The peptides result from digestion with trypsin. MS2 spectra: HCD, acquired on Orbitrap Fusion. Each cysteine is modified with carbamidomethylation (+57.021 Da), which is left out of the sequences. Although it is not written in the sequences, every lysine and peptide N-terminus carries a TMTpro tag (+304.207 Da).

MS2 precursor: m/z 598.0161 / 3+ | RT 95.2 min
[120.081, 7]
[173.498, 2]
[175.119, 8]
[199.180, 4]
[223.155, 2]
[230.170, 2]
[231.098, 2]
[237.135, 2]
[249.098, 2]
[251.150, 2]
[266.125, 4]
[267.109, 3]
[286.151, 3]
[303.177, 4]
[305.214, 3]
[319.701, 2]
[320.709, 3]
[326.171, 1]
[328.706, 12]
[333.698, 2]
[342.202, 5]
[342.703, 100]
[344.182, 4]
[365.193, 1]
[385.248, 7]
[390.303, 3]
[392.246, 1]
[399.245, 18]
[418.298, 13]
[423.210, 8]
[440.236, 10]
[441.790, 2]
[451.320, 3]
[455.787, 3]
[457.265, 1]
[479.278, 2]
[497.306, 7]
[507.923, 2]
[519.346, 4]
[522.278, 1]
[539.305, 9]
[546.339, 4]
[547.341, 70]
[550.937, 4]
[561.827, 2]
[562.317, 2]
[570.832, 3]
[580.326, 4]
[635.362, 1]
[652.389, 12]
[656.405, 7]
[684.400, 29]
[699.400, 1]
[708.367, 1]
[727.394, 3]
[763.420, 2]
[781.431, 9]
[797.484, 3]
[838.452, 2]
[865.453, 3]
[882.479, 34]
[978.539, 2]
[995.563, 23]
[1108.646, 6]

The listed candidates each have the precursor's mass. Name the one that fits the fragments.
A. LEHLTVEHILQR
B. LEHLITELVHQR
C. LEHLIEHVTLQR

The answer is B. How many b and y ions match? 10 for A, 17 for B and 12 for C.

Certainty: 99%
Assignments: 175.119 is y1, 223.155 is int HL-CO, 231.098 is int TE, 237.135 is int VH, 249.098 is int EH-H2O, 251.150 is int HL, 266.125 is int HQ, 267.109 is int EH, 286.151 is y2-NH3, 303.177 is y2, 305.214 is whole tag, 326.171 is int ITE-H2O, 333.698 is b3-H2O 2+, 342.202 is int ELV, 342.703 is b3 2+, 344.182 is int ITE, 365.193 is int VHQ, 390.303 is a1, 399.245 is b4 2+, 418.298 is b1, 423.210 is y3-NH3, 440.236 is y3, 455.787 is b5 2+, 457.265 is int LITE, 497.306 is b6-H2O 2+, 519.346 is a2, 522.278 is y4-NH3, 539.305 is y4, 547.341 is b2, 561.827 is b7-H2O 2+, 570.832 is b7 2+, 635.362 is y5-NH3, 652.389 is y5, 656.405 is a3, 684.400 is b3, 763.420 is y6-H2O, 781.431 is y6, 797.484 is b4, 865.453 is y7-NH3, 882.479 is y7, 978.539 is y8-NH3, 995.563 is y8, 1108.646 is y9